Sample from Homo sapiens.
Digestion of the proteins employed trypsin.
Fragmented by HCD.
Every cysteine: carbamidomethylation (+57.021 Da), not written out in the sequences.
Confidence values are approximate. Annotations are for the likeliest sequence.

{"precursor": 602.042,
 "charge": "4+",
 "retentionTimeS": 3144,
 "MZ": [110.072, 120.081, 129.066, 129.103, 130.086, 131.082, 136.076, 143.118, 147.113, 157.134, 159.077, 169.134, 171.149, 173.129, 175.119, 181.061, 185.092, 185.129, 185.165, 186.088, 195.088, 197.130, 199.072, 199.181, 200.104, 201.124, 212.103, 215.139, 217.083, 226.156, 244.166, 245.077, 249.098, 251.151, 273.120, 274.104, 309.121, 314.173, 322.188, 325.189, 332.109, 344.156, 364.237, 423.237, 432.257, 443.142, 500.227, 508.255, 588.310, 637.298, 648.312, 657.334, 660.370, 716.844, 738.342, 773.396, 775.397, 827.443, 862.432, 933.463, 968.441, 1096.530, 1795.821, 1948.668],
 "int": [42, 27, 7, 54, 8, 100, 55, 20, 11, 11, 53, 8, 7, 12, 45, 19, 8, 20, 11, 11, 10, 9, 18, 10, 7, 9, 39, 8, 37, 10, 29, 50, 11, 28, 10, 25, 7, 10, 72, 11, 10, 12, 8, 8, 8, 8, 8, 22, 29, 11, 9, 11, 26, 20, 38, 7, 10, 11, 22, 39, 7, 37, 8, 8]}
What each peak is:
147.113: y1 +K
432.257: y3 +RE
660.370: y5 +EV
775.397: y6 +D
862.432: y7 +S
933.463: y8 +A
1096.530: y9 +Y
716.844: y13^2
773.396: y14^2 +L
159.077: b2 +SA
274.104: b3 +D
129.103: y1-18
130.086: y1-17
637.298: y11-17^2
131.082: a2
200.104: internal-AAG
273.120: internal-SGQ
332.109: internal-DES
344.156: internal-SGQA
110.072: imm. H
136.076: imm. Y
Plausible peptides:
1) SADESGQALLAAGHYASDEVREK as its M+1 isotope, probability 0.90
Formula: C100H158N30O39
Calculated monoisotopic mass: 2403.1302 Da
Share of listed intensity explained: 43%
Species: Homo sapiens
Measured neutral mass: 2404.139 Da (M+1 peak)
Order not shown by the fragments: S1-A2, E4-L9, A11-H14, E19-V20, R21-E22